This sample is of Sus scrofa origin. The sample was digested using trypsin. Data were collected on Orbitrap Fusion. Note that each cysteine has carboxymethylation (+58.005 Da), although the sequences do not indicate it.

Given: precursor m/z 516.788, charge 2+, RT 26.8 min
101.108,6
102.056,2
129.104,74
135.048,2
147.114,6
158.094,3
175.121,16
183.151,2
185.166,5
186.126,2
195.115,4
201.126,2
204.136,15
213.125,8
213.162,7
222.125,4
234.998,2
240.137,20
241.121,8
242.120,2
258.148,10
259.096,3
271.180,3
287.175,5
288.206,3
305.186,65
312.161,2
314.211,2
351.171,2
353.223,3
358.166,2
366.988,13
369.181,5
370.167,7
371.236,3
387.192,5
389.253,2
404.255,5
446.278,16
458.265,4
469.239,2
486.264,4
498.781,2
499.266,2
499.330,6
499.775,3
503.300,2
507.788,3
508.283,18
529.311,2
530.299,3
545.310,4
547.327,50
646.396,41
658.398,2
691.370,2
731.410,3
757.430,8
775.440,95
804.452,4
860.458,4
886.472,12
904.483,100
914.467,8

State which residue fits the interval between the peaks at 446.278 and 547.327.
Observed difference: 101.049. Matching residue: threonine (T). Residue mass: 101.048.

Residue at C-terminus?
R = arginine.

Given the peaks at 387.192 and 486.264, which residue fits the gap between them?
The gap comes to 99.072. The residue that fits is valine (V), residue mass 99.068.

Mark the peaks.
904.483: y8; 775.440: y7; 547.327: y5; 646.396: y6; 240.137: b2-H2O; 508.283: p-NH3 2+; 175.121: y1; 446.278: y4; 886.472: y8-H2O; 258.148: b2; 241.121: b2-NH3; 757.430: y7-H2O; 370.167: b3-NH3; 101.108: a1; 369.181: b3-H2O; 387.192: b3; 458.265: a4; 486.264: b4; 530.299: y5-NH3; 259.096: internal-EE; 507.788: p-H2O 2+; 271.180: y2-NH3; 158.094: y1-NH3; 288.206: y2; 201.126: internal-VT; 469.239: b4-NH3; 529.311: y5-H2O; 358.166: internal-EEV; 389.253: y3; 102.056: imm E

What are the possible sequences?
#1 KEEVTGTLR, probability 0.99

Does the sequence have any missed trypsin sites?
1 (after K1).

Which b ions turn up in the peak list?
b2, b3 and b4.

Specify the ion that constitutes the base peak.
Ion y8 is the peak at m/z 904.483: the last 8 residues (EEVTGTLR), charge 1+.

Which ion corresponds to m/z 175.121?
m/z 175.121 corresponds to y1, i.e. the last residue (R), charge 1+.